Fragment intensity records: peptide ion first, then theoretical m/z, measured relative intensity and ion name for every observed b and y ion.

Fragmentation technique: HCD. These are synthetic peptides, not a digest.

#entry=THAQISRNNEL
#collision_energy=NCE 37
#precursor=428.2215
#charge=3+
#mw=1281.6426
MZ: 132.102, h: 36, ann: y1+
MZ: 239.114, h: 100, ann: b2+
MZ: 310.151, h: 37, ann: b3+
MZ: 397.717, h: 5, ann: b7++
MZ: 438.210, h: 24, ann: b4+
MZ: 454.738, h: 7, ann: b8++
MZ: 511.760, h: 8, ann: b9++
MZ: 551.294, h: 4, ann: b5+
MZ: 732.363, h: 7, ann: y6+
MZ: 908.470, h: 3, ann: b8+
MZ: 1022.513, h: 2, ann: b9+
//

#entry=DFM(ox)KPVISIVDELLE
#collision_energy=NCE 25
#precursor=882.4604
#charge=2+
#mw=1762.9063
MZ: 148.060, h: 8, ann: y1+
MZ: 261.145, h: 47, ann: y2+
MZ: 263.103, h: 3, ann: b2+
MZ: 374.229, h: 7, ann: y3+
MZ: 410.138, h: 9, ann: b3+
MZ: 467.739, h: 3, ann: b8++
MZ: 503.271, h: 2, ann: y4+
MZ: 524.281, h: 17, ann: b9++
MZ: 538.233, h: 5, ann: b4+
MZ: 573.815, h: 27, ann: b10++
MZ: 618.298, h: 3, ann: y5+
MZ: 631.328, h: 61, ann: b11++
MZ: 695.850, h: 100, ann: b12++
MZ: 717.367, h: 4, ann: y6+
MZ: 734.354, h: 9, ann: b6+
MZ: 752.392, h: 27, ann: b13++
MZ: 808.934, h: 6, ann: b14++
MZ: 830.451, h: 2, ann: y7+
MZ: 847.438, h: 34, ann: b7+
MZ: 917.483, h: 3, ann: y8+
MZ: 934.470, h: 11, ann: b8+
MZ: 1030.567, h: 2, ann: y9+
MZ: 1047.554, h: 23, ann: b9+
MZ: 1129.635, h: 2, ann: y10+
MZ: 1146.623, h: 21, ann: b10+
MZ: 1226.688, h: 1, ann: y11+
MZ: 1261.650, h: 8, ann: b11+
MZ: 1354.783, h: 1, ann: y12+
MZ: 1390.692, h: 27, ann: b12+
MZ: 1503.776, h: 19, ann: b13+
//

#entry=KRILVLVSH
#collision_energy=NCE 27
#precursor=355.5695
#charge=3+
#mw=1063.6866
MZ: 156.077, h: 100, ann: y1+
MZ: 171.592, h: 1, ann: y3++
MZ: 199.647, h: 2, ann: b3++
MZ: 228.134, h: 7, ann: y4++
MZ: 243.109, h: 74, ann: y2+
MZ: 256.189, h: 7, ann: b4++
MZ: 277.668, h: 1, ann: y5++
MZ: 285.203, h: 3, ann: b2+
MZ: 305.724, h: 6, ann: b5++
MZ: 342.177, h: 41, ann: y3+
MZ: 362.266, h: 2, ann: b6++
MZ: 398.287, h: 6, ann: b3+
MZ: 455.261, h: 54, ann: y4+
MZ: 468.803, h: 3, ann: y8++
MZ: 511.371, h: 21, ann: b4+
MZ: 554.330, h: 11, ann: y5+
MZ: 610.440, h: 14, ann: b5+
MZ: 723.524, h: 4, ann: b6+
MZ: 780.498, h: 1, ann: y7+
MZ: 822.592, h: 1, ann: b7+
//

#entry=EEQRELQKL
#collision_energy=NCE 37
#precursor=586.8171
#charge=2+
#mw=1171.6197
MZ: 132.102, h: 4, ann: y1+
MZ: 259.092, h: 6, ann: b2+
MZ: 260.197, h: 49, ann: y2+
MZ: 387.151, h: 4, ann: b3+
MZ: 388.255, h: 3, ann: y3+
MZ: 521.270, h: 7, ann: b8++
MZ: 543.252, h: 17, ann: b4+
MZ: 672.295, h: 42, ann: b5+
MZ: 785.379, h: 59, ann: b6+
MZ: 913.437, h: 100, ann: b7+
MZ: 1041.532, h: 6, ann: b8+
MZ: 1043.584, h: 4, ann: y8+
//

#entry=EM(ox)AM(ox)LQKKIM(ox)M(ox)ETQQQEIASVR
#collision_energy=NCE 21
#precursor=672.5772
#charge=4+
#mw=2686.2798
MZ: 175.119, h: 5, ann: y1+
MZ: 273.174, h: 12, ann: y5++
MZ: 337.695, h: 5, ann: y6++
MZ: 361.219, h: 23, ann: y3+
MZ: 401.725, h: 11, ann: y7++
MZ: 432.257, h: 100, ann: y4+
MZ: 465.754, h: 17, ann: y8++
MZ: 543.917, h: 7, ann: b13+++
MZ: 545.341, h: 89, ann: y5+
MZ: 586.603, h: 17, ann: b14+++
MZ: 629.289, h: 56, ann: b15+++
MZ: 674.383, h: 95, ann: y6+
MZ: 714.989, h: 57, ann: b17+++
MZ: 752.684, h: 6, ann: b18+++
MZ: 802.442, h: 38, ann: y7+
MZ: 815.371, h: 16, ann: b13++
MZ: 879.401, h: 46, ann: b14++
MZ: 943.430, h: 53, ann: b15++
MZ: 1007.459, h: 11, ann: b16++
MZ: 1071.981, h: 29, ann: b17++
//

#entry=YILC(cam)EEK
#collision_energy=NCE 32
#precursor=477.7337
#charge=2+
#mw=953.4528
MZ: 147.113, h: 5, ann: y1+
MZ: 276.155, h: 11, ann: y2+
MZ: 277.155, h: 15, ann: b2+
MZ: 339.660, h: 2, ann: y5++
MZ: 390.239, h: 1, ann: b3+
MZ: 396.202, h: 1, ann: y6++
MZ: 405.198, h: 10, ann: y3+
MZ: 565.229, h: 28, ann: y4+
MZ: 678.313, h: 100, ann: y5+
MZ: 679.312, h: 29, ann: b5+
MZ: 791.397, h: 19, ann: y6+
//

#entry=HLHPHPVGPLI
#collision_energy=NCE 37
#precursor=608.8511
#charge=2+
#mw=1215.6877
MZ: 245.186, h: 12, ann: y2+
MZ: 251.150, h: 100, ann: b2+
MZ: 311.664, h: 64, ann: b5++
MZ: 342.239, h: 21, ann: y3+
MZ: 360.190, h: 17, ann: b6++
MZ: 388.209, h: 27, ann: b3+
MZ: 399.260, h: 27, ann: y4+
MZ: 438.235, h: 30, ann: b8++
MZ: 595.381, h: 50, ann: y6+
MZ: 622.321, h: 65, ann: b5+
MZ: 818.442, h: 16, ann: b7+
MZ: 875.464, h: 13, ann: b8+
//

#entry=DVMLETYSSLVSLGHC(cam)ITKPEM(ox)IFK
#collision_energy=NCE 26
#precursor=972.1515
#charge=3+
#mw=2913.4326
MZ: 147.113, h: 6, ann: y1+
MZ: 215.103, h: 59, ann: b2+
MZ: 294.181, h: 6, ann: y2+
MZ: 346.143, h: 83, ann: b3+
MZ: 459.227, h: 26, ann: b4+
MZ: 588.270, h: 9, ann: b5+
MZ: 689.317, h: 12, ann: b6+
MZ: 780.396, h: 15, ann: y6+
MZ: 838.929, h: 29, ann: y14++
MZ: 888.463, h: 17, ann: y15++
MZ: 945.005, h: 16, ann: y16++
MZ: 988.521, h: 19, ann: y17++
MZ: 1032.037, h: 72, ann: y18++
MZ: 1113.568, h: 65, ann: y19++
MZ: 1164.092, h: 98, ann: y20++
MZ: 1228.614, h: 100, ann: y21++
MZ: 1285.156, h: 50, ann: y22++
MZ: 1350.676, h: 26, ann: y23++
MZ: 1476.734, h: 7, ann: y12+
MZ: 1676.850, h: 6, ann: y14+
//

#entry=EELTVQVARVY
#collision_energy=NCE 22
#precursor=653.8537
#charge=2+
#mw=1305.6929
MZ: 182.081, h: 13, ann: y1+
MZ: 259.092, h: 40, ann: b2+
MZ: 281.150, h: 20, ann: y2+
MZ: 368.211, h: 2, ann: y6++
MZ: 372.177, h: 18, ann: b3+
MZ: 417.745, h: 4, ann: y7++
MZ: 437.251, h: 22, ann: y3+
MZ: 468.269, h: 4, ann: y8++
MZ: 473.224, h: 16, ann: b4+
MZ: 508.288, h: 56, ann: y4+
MZ: 513.783, h: 35, ann: b9++
MZ: 524.811, h: 15, ann: y9++
MZ: 563.317, h: 17, ann: b10++
MZ: 572.293, h: 10, ann: b5+
MZ: 589.332, h: 2, ann: y10++
MZ: 607.356, h: 41, ann: y5+
MZ: 700.351, h: 5, ann: b6+
MZ: 735.415, h: 100, ann: y6+
MZ: 799.420, h: 6, ann: b7+
MZ: 834.483, h: 39, ann: y7+
MZ: 870.457, h: 3, ann: b8+
MZ: 935.531, h: 37, ann: y8+
MZ: 1026.558, h: 13, ann: b9+
MZ: 1048.615, h: 15, ann: y9+
MZ: 1125.626, h: 4, ann: b10+
MZ: 1177.658, h: 1, ann: y10+
//

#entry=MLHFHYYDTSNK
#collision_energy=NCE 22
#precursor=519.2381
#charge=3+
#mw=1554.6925
MZ: 147.113, h: 3, ann: y1+
MZ: 245.132, h: 10, ann: b2+
MZ: 261.156, h: 1, ann: y2+
MZ: 333.663, h: 11, ann: b5++
MZ: 348.188, h: 1, ann: y3+
MZ: 364.167, h: 1, ann: y6++
MZ: 382.191, h: 10, ann: b3+
MZ: 415.194, h: 19, ann: b6++
MZ: 445.698, h: 14, ann: y7++
MZ: 449.235, h: 11, ann: y4+
MZ: 496.726, h: 10, ann: b7++
MZ: 514.228, h: 6, ann: y8++
MZ: 554.239, h: 14, ann: b8++
MZ: 564.262, h: 16, ann: y5+
MZ: 587.762, h: 23, ann: y9++
MZ: 604.763, h: 4, ann: b9++
MZ: 648.279, h: 4, ann: b10++
MZ: 656.291, h: 100, ann: y10++
MZ: 666.318, h: 14, ann: b5+
MZ: 712.833, h: 44, ann: y11++
MZ: 727.326, h: 22, ann: y6+
MZ: 829.381, h: 3, ann: b6+
MZ: 890.389, h: 11, ann: y7+
MZ: 1027.448, h: 4, ann: y8+
//